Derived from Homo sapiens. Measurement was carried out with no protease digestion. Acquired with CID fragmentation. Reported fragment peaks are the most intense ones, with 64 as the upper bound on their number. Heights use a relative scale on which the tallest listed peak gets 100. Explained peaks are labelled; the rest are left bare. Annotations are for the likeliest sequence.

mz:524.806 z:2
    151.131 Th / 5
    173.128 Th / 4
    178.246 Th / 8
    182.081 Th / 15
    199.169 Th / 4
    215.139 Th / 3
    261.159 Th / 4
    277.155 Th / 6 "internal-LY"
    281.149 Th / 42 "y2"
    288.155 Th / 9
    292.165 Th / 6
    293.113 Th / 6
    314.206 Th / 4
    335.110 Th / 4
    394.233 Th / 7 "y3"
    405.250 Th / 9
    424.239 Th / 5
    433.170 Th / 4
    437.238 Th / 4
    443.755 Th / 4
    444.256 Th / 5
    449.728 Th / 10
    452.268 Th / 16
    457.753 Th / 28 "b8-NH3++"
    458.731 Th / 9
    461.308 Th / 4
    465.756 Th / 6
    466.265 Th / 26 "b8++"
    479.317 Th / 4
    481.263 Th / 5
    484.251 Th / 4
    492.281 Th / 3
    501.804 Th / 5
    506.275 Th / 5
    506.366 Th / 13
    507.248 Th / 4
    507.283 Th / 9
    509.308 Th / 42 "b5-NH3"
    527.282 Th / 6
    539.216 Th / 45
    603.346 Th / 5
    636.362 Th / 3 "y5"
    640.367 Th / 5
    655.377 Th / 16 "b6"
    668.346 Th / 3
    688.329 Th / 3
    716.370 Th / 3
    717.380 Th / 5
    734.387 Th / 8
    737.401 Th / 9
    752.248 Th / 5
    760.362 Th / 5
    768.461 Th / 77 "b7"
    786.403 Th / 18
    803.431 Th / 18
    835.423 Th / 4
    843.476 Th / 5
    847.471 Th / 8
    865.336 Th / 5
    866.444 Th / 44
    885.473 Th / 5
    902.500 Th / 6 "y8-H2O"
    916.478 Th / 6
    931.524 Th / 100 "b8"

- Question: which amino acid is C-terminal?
  Residue: valine (V).

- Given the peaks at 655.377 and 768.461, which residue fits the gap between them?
  The observed gap, 113.084, agrees with the residue mass of leucine or isoleucine (L/I), 113.084.

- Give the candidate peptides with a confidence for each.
  KLGNLELYV (0.99)
Probably mixed in: SLLMERLSV (2+), giving 314.206 -> b3, 603.346 -> y5, 734.387 -> y6, 843.476 -> b7, 847.471 -> y7